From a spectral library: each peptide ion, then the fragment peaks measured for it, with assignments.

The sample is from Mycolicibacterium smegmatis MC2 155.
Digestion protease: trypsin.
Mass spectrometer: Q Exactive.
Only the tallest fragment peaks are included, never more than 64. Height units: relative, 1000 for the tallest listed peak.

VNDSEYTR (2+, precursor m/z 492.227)
70.07 / 164
72.08 / 1000 "Imm-V"
74.06 / 116 "Imm-T"
84.05 / 89 "Imm-E-H2O"
84.08 / 198
86.10 / 174
87.06 / 38 "Imm-N"
88.04 / 39 "Imm-D"
101.07 / 34
102.06 / 64 "Imm-E"
110.06 / 17
110.07 / 52
112.09 / 38 "Imm-R-NH3"
115.09 / 31
116.07 / 39
120.08 / 29
127.09 / 58
129.10 / 156
130.09 / 62
136.08 / 79 "Imm-Y"
141.10 / 33
147.11 / 66
154.09 / 31
155.08 / 49
157.13 / 21
158.09 / 56 "y1-NH3"
161.09 / 35
166.06 / 17
169.10 / 130
172.10 / 17
175.12 / 181 "y1"
178.05 / 61
185.09 / 20
186.12 / 89 "a2"
189.09 / 22 "int. SE-CO"
197.09 / 73 "b2-NH3"
214.12 / 71 "b2"
217.08 / 38 "int. SE"
229.12 / 45
230.08 / 42 "int. ND"
243.13 / 22
257.00 / 20
258.14 / 17
259.14 / 37 "y2-NH3"
265.12 / 17 "int. YT"
276.17 / 44 "y2"
284.12 / 21
284.17 / 21
288.20 / 72
312.12 / 21 "b3-NH3"
314.10 / 19
411.11 / 19
422.20 / 23 "y3-NH3"
439.23 / 115 "y3"
440.23 / 22
447.23 / 19
568.27 / 44 "y4"
637.30 / 35
655.31 / 193 "y5"
770.33 / 163 "y6"
849.33 / 25
867.36 / 21
868.36 / 21
884.38 / 113 "y7"
P(correct): 99%

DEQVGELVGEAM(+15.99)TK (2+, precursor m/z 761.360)
120.08 / 196
129.07 / 140
129.10 / 378 "y1-H2O"
130.09 / 143 "y1-NH3"
136.08 / 268
147.11 / 282 "y1"
165.05 / 100
169.13 / 100
171.15 / 232
175.12 / 192
178.05 / 285
181.06 / 219
182.08 / 198
183.11 / 207
185.16 / 137
187.07 / 364
197.13 / 122
199.07 / 108
199.14 / 269
200.14 / 224
210.03 / 333
217.08 / 746 "a2"
228.13 / 168
230.15 / 106 "y2-H2O"
240.10 / 147 "int. GEA-H2O"
244.09 / 99
245.08 / 966 "b2"
248.16 / 202 "y2"
258.11 / 241 "int. GEA"
262.10 / 328
286.14 / 163 "int. VGE"
298.21 / 105
299.17 / 145
300.16 / 187 "int. GEL"
331.20 / 216 "y3-CH4SO"
337.11 / 107
353.22 / 108
355.13 / 253 "b3-H2O"
373.14 / 1000 "b3"
395.20 / 257 "y3"
397.17 / 115
402.24 / 277 "y4-CH4SO"
466.23 / 341 "y4"
472.21 / 167 "b4"
588.30 / 638 "y6-CH4SO"
614.32 / 107
652.30 / 719 "y6"
687.37 / 294 "y7-CH4SO"
703.34 / 144
751.37 / 349 "y7"
800.45 / 205 "y8-CH4SO"
816.42 / 123
842.51 / 343
843.50 / 112
852.38 / 177
864.45 / 295 "y8"
915.49 / 146
929.48 / 122
986.52 / 535 "y10-CH4SO"
1050.52 / 684 "y10"
1085.60 / 152
1113.64 / 188
1114.63 / 304
1149.58 / 189 "y11"
P(correct): 99%

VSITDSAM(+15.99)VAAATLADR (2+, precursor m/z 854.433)
129.10 / 91
158.09 / 66 "y1-NH3"
159.11 / 94 "a2"
169.10 / 64 "b2-H2O"
173.13 / 175 "int. SI-CO"
175.12 / 570 "y1"
185.13 / 74 "int. LA"
187.11 / 169 "b2"
187.14 / 68 "int. IT-CO"
195.11 / 106
197.13 / 56 "int. IT-H2O"
201.12 / 142 "int. SI"
213.12 / 80
215.14 / 126 "int. IT"
217.08 / 96 "int. TD"
256.09 / 57 "int. DSA-H2O"
273.12 / 55 "y2-NH3"
274.10 / 46 "int. DSA"
282.18 / 166 "b3-H2O"
284.16 / 76 "int. SIT-H2O"
286.10 / 117 "int. TDS-H2O"
290.15 / 79 "y2"
297.16 / 51
302.17 / 99 "int. SIT"
304.11 / 80 "int. TDS"
312.16 / 64 "int. ITD-H2O"
330.17 / 47 "int. ITD"
344.16 / 73 "y3-NH3"
357.14 / 95
361.18 / 145 "y3"
375.15 / 50 "int. TDSA"
399.19 / 57
401.24 / 58 "b4"
417.20 / 65 "int. SITD"
468.21 / 67
474.27 / 145 "y4"
539.25 / 103
557.25 / 80
558.29 / 47 "y5-NH3"
575.32 / 228 "y5"
601.82 / 89
646.35 / 318 "y6"
656.33 / 52 "b7-H2O"
682.34 / 57
717.39 / 517 "y7"
788.43 / 1000 "y8"
887.50 / 608 "y9"
970.53 / 254 "y10-CH4SO"
1018.54 / 243
1034.53 / 126 "y10"
1041.57 / 193 "y11-CH4SO"
1089.57 / 124
1105.57 / 73 "y11"
1128.60 / 238 "y12-CH4SO"
1176.61 / 164
1192.60 / 86 "y12"
1243.63 / 189 "y13-CH4SO"
1291.64 / 121
1307.63 / 86 "y13"
1344.68 / 163 "y14-CH4SO"
1392.68 / 138
1408.68 / 88 "y14"
1691.87 / 49
1718.89 / 51
P(correct): 99%